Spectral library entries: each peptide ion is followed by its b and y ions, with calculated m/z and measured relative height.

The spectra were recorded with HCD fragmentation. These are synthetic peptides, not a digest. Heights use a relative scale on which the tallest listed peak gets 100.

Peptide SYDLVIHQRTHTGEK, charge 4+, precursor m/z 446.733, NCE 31
peak_mz:147.113 | I:23 | id:y1
peak_mz:251.103 | I:18 | id:b2
peak_mz:333.177 | I:6 | id:y3
peak_mz:365.188 | I:5 | id:y9(3+)
peak_mz:366.130 | I:7 | id:b3
peak_mz:402.883 | I:9 | id:y10(3+)
peak_mz:414.716 | I:3 | id:b7(2+)
peak_mz:414.720 | I:3 | id:y7(2+)
peak_mz:434.225 | I:11 | id:y4
peak_mz:435.906 | I:15 | id:y11(3+)
peak_mz:473.600 | I:17 | id:y12(3+)
peak_mz:478.745 | I:15 | id:b8(2+)
peak_mz:478.749 | I:15 | id:y8(2+)
peak_mz:511.943 | I:51 | id:y13(3+)
peak_mz:547.279 | I:69 | id:y9(2+)
peak_mz:566.297 | I:8 | id:y14(3+)
peak_mz:571.283 | I:4 | id:y5
peak_mz:603.821 | I:100 | id:y10(2+)
peak_mz:653.355 | I:83 | id:y11(2+)
peak_mz:709.897 | I:15 | id:y12(2+)
peak_mz:767.410 | I:11 | id:y13(2+)
peak_mz:828.425 | I:4 | id:b7
peak_mz:828.432 | I:4 | id:y7
peak_mz:956.484 | I:6 | id:b8
peak_mz:956.491 | I:6 | id:y8

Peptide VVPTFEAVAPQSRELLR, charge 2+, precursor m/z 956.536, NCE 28
peak_mz:175.119 | I:34 | id:y1
peak_mz:199.144 | I:4 | id:b2
peak_mz:401.287 | I:5 | id:y3
peak_mz:620.362 | I:42 | id:y11(2+)
peak_mz:744.393 | I:4 | id:b7
peak_mz:857.468 | I:100 | id:y15(2+)
peak_mz:907.002 | I:8 | id:y16(2+)
peak_mz:914.498 | I:5 | id:b9
peak_mz:998.574 | I:9 | id:y8
peak_mz:1069.611 | I:4 | id:y9

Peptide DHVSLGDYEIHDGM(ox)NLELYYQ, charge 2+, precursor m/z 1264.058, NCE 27
peak_mz:147.076 | I:17 | id:y1
peak_mz:253.093 | I:77 | id:b2
peak_mz:310.140 | I:43 | id:y2
peak_mz:352.162 | I:58 | id:b3
peak_mz:439.194 | I:20 | id:b4
peak_mz:724.326 | I:12 | id:b7
peak_mz:971.418 | I:100 | id:b17(2+)
peak_mz:1016.432 | I:25 | id:b9
peak_mz:1027.960 | I:93 | id:b18(2+)
peak_mz:1109.491 | I:59 | id:b19(2+)
peak_mz:1129.516 | I:21 | id:b10
peak_mz:1191.023 | I:36 | id:b20(2+)
peak_mz:1266.575 | I:21 | id:b11
peak_mz:1381.602 | I:21 | id:b12

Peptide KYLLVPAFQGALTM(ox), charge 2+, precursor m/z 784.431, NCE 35
peak_mz:166.053 | I:71 | id:y1
peak_mz:267.101 | I:100 | id:y2
peak_mz:292.166 | I:7 | id:b2
peak_mz:380.185 | I:13 | id:y3
peak_mz:405.250 | I:14 | id:b3
peak_mz:451.222 | I:1 | id:y4
peak_mz:508.244 | I:4 | id:y5
peak_mz:518.334 | I:19 | id:b4
peak_mz:530.813 | I:2 | id:b9(2+)
peak_mz:559.324 | I:8 | id:b10(2+)
peak_mz:617.402 | I:56 | id:b5
peak_mz:636.302 | I:4 | id:y6
peak_mz:714.455 | I:1 | id:b6
peak_mz:783.371 | I:2 | id:y7
peak_mz:785.492 | I:7 | id:b7
peak_mz:932.560 | I:6 | id:b8
peak_mz:951.460 | I:14 | id:y9
peak_mz:1050.529 | I:1 | id:y10
peak_mz:1060.619 | I:3 | id:b9
peak_mz:1117.641 | I:2 | id:b10
peak_mz:1188.678 | I:8 | id:b11
peak_mz:1301.762 | I:2 | id:b12

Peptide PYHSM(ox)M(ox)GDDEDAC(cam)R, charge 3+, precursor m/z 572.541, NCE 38
peak_mz:175.119 | I:30 | id:y1
peak_mz:243.111 | I:7 | id:b4(2+)
peak_mz:261.123 | I:9 | id:b2
peak_mz:316.628 | I:38 | id:b5(2+)
peak_mz:335.150 | I:27 | id:y2
peak_mz:398.182 | I:20 | id:b3
peak_mz:406.187 | I:100 | id:y3
peak_mz:476.170 | I:11 | id:b8(2+)
peak_mz:485.214 | I:14 | id:b4
peak_mz:521.214 | I:79 | id:y4
peak_mz:533.684 | I:6 | id:b9(2+)
peak_mz:632.250 | I:40 | id:b5
peak_mz:650.256 | I:54 | id:y5
peak_mz:765.283 | I:69 | id:y6
peak_mz:880.310 | I:26 | id:y7
peak_mz:937.332 | I:28 | id:y8

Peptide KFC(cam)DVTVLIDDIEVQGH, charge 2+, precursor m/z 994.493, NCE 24
peak_mz:156.077 | I:61 | id:y1
peak_mz:213.098 | I:71 | id:y2
peak_mz:276.171 | I:14 | id:b2
peak_mz:341.157 | I:61 | id:y3
peak_mz:436.201 | I:15 | id:b3
peak_mz:440.225 | I:34 | id:y4
peak_mz:538.794 | I:4 | id:b9(2+)
peak_mz:551.228 | I:38 | id:b4
peak_mz:569.268 | I:31 | id:y5
peak_mz:650.297 | I:64 | id:b5
peak_mz:682.352 | I:34 | id:y6
peak_mz:710.363 | I:4 | id:b12(2+)
peak_mz:751.344 | I:26 | id:b6
peak_mz:797.379 | I:35 | id:y7
peak_mz:850.413 | I:96 | id:b7
peak_mz:912.406 | I:78 | id:y8
peak_mz:916.959 | I:3 | id:b16(2+)
peak_mz:930.446 | I:16 | id:y16(2+)
peak_mz:963.497 | I:61 | id:b8
peak_mz:1025.490 | I:70 | id:y9
peak_mz:1076.581 | I:54 | id:b9
peak_mz:1138.574 | I:100 | id:y10
peak_mz:1191.608 | I:19 | id:b10
peak_mz:1237.642 | I:19 | id:y11
peak_mz:1306.635 | I:11 | id:b11
peak_mz:1338.690 | I:28 | id:y12
peak_mz:1419.719 | I:5 | id:b12
peak_mz:1437.758 | I:7 | id:y13

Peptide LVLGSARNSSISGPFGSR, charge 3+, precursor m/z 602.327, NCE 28
peak_mz:175.119 | I:1 | id:y1
peak_mz:213.160 | I:18 | id:b2
peak_mz:262.151 | I:1 | id:y2
peak_mz:282.150 | I:4 | id:y5(2+)
peak_mz:310.661 | I:1 | id:y6(2+)
peak_mz:319.172 | I:1 | id:y3
peak_mz:326.244 | I:1 | id:b3
peak_mz:354.177 | I:1 | id:y7(2+)
peak_mz:383.265 | I:1 | id:b4
peak_mz:410.719 | I:1 | id:y8(2+)
peak_mz:449.759 | I:1 | id:b9(2+)
peak_mz:466.241 | I:1 | id:y4
peak_mz:493.275 | I:1 | id:b10(2+)
peak_mz:497.751 | I:1 | id:y10(2+)
peak_mz:563.294 | I:5 | id:y5
peak_mz:593.333 | I:1 | id:b12(2+)
peak_mz:620.315 | I:6 | id:y6
peak_mz:632.823 | I:1 | id:y12(2+)
peak_mz:668.342 | I:3 | id:y13(2+)
peak_mz:707.347 | I:12 | id:y7
peak_mz:711.858 | I:5 | id:y14(2+)
peak_mz:740.369 | I:33 | id:y15(2+)
peak_mz:772.415 | I:1 | id:b16(2+)
peak_mz:796.911 | I:100 | id:y16(2+)
peak_mz:820.431 | I:2 | id:y8
peak_mz:846.445 | I:8 | id:y17(2+)
peak_mz:907.463 | I:1 | id:y9
peak_mz:985.543 | I:3 | id:b10
peak_mz:1098.627 | I:1 | id:b11
peak_mz:1108.538 | I:1 | id:y11
peak_mz:1185.659 | I:1 | id:b12
peak_mz:1242.680 | I:1 | id:b13

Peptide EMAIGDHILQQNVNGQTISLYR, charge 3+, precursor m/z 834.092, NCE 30
peak_mz:175.119 | I:12 | id:y1
peak_mz:261.090 | I:16 | id:b2
peak_mz:332.127 | I:19 | id:b3
peak_mz:338.182 | I:10 | id:y2
peak_mz:445.212 | I:3 | id:b4
peak_mz:451.266 | I:9 | id:y3
peak_mz:538.298 | I:48 | id:y4
peak_mz:554.776 | I:4 | id:b10(2+)
peak_mz:618.806 | I:6 | id:b11(2+)
peak_mz:651.382 | I:26 | id:y5
peak_mz:675.827 | I:10 | id:b12(2+)
peak_mz:725.361 | I:7 | id:b13(2+)
peak_mz:752.430 | I:45 | id:y6
peak_mz:754.319 | I:13 | id:b7
peak_mz:810.894 | I:3 | id:b15(2+)
peak_mz:867.403 | I:18 | id:b8
peak_mz:880.489 | I:14 | id:y7
peak_mz:937.510 | I:54 | id:y8
peak_mz:980.487 | I:21 | id:b9
peak_mz:1028.532 | I:3 | id:y18(2+)
peak_mz:1051.553 | I:100 | id:y9
peak_mz:1085.074 | I:2 | id:y19(2+)
peak_mz:1108.546 | I:17 | id:b10
peak_mz:1120.593 | I:7 | id:y20(2+)
peak_mz:1150.621 | I:17 | id:y10
peak_mz:1236.604 | I:9 | id:b11
peak_mz:1264.664 | I:12 | id:y11
peak_mz:1350.647 | I:7 | id:b12
peak_mz:1392.723 | I:4 | id:y12
peak_mz:1449.715 | I:4 | id:b13
peak_mz:1520.782 | I:1 | id:y13

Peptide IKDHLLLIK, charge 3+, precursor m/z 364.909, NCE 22
peak_mz:147.113 | I:19 | id:y1
peak_mz:187.144 | I:1 | id:y3(2+)
peak_mz:242.186 | I:2 | id:b2
peak_mz:243.686 | I:1 | id:y4(2+)
peak_mz:247.640 | I:6 | id:b4(2+)
peak_mz:260.197 | I:10 | id:y2
peak_mz:300.228 | I:4 | id:y5(2+)
peak_mz:304.182 | I:10 | id:b5(2+)
peak_mz:357.213 | I:1 | id:b3
peak_mz:360.724 | I:13 | id:b6(2+)
peak_mz:368.758 | I:6 | id:y6(2+)
peak_mz:373.281 | I:16 | id:y3
peak_mz:417.266 | I:20 | id:b7(2+)
peak_mz:426.271 | I:37 | id:y7(2+)
peak_mz:473.808 | I:7 | id:b8(2+)
peak_mz:486.365 | I:24 | id:y4
peak_mz:490.319 | I:100 | id:y8(2+)
peak_mz:494.272 | I:20 | id:b4
peak_mz:599.449 | I:7 | id:y5
peak_mz:607.356 | I:7 | id:b5
peak_mz:720.440 | I:8 | id:b6
peak_mz:736.508 | I:3 | id:y6
peak_mz:833.524 | I:12 | id:b7
peak_mz:851.535 | I:4 | id:y7

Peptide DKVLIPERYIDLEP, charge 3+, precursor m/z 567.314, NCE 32
peak_mz:116.071 | I:100 | id:y1
peak_mz:244.129 | I:12 | id:b2
peak_mz:245.113 | I:1 | id:y2
peak_mz:343.198 | I:13 | id:b3
peak_mz:456.282 | I:14 | id:b4
peak_mz:476.285 | I:1 | id:b8(2+)
peak_mz:566.288 | I:1 | id:y9(2+)
peak_mz:569.366 | I:11 | id:b5
peak_mz:614.358 | I:2 | id:b10(2+)
peak_mz:671.872 | I:16 | id:b11(2+)
peak_mz:728.414 | I:3 | id:b12(2+)
peak_mz:728.906 | I:2 | id:y12(2+)
peak_mz:792.935 | I:2 | id:b13(2+)
peak_mz:792.953 | I:2 | id:y13(2+)
peak_mz:905.473 | I:1 | id:y7
peak_mz:1114.625 | I:1 | id:b9
peak_mz:1342.737 | I:4 | id:b11

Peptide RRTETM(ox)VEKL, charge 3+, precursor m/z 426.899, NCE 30
peak_mz:132.102 | I:30 | id:y1
peak_mz:157.108 | I:1 | id:b2(2+)
peak_mz:207.632 | I:1 | id:b3(2+)
peak_mz:260.197 | I:17 | id:y2
peak_mz:272.154 | I:6 | id:b4(2+)
peak_mz:313.210 | I:2 | id:b2
peak_mz:322.677 | I:11 | id:b5(2+)
peak_mz:396.195 | I:44 | id:b6(2+)
peak_mz:445.729 | I:33 | id:b7(2+)
peak_mz:510.251 | I:100 | id:b8(2+)
peak_mz:543.300 | I:13 | id:b4
peak_mz:574.298 | I:53 | id:b9(2+)
peak_mz:635.343 | I:1 | id:y5
peak_mz:791.383 | I:1 | id:b6